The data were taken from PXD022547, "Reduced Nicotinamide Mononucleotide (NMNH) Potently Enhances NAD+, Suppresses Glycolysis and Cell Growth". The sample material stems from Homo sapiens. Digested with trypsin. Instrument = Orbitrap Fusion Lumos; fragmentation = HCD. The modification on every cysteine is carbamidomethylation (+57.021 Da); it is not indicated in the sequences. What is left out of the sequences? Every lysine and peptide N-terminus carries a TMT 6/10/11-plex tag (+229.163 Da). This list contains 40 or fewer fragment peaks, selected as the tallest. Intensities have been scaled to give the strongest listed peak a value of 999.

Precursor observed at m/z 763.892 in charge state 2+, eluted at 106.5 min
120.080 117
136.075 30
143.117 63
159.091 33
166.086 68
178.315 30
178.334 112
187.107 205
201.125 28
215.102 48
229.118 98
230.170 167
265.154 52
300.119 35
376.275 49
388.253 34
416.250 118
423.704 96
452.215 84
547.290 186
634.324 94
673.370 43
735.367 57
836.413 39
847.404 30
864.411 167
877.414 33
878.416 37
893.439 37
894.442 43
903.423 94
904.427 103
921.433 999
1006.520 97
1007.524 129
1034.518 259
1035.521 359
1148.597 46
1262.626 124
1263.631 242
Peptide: WMSETGIIDVF (prob. 99%)
Molecular formula: C68[13C]4H108N13[15N]O20S; Monoisotopic mass: 1525.7690 Da; Matched intensity: 68%; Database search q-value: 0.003; Protein: Neutral alpha-glucosidase AB (GANAB, Q14697); Location: 355-365; Organism: Homo sapiens; Precursor neutral mass: 1525.769 Da; Termini: one end was not made by the enzyme; Order not fixed by the main ion series: E4-T5, I8-D9
Interpreted peaks:
120.08	immonium F
159.09	immonium W
166.09	y1
187.11	int DV-CO
201.13	int ID-CO
215.10	int DV
229.12	int ID
230.17	whole tag
265.15	y2
388.25	a1
416.25	b1
547.29	b2
634.32	b3
836.41	a5
864.41	b5
893.44	a6
903.42	b6-H2O
904.43	b6-H2O isotope
921.43	b6
1006.52	a7
1034.52	b7
1262.63	b9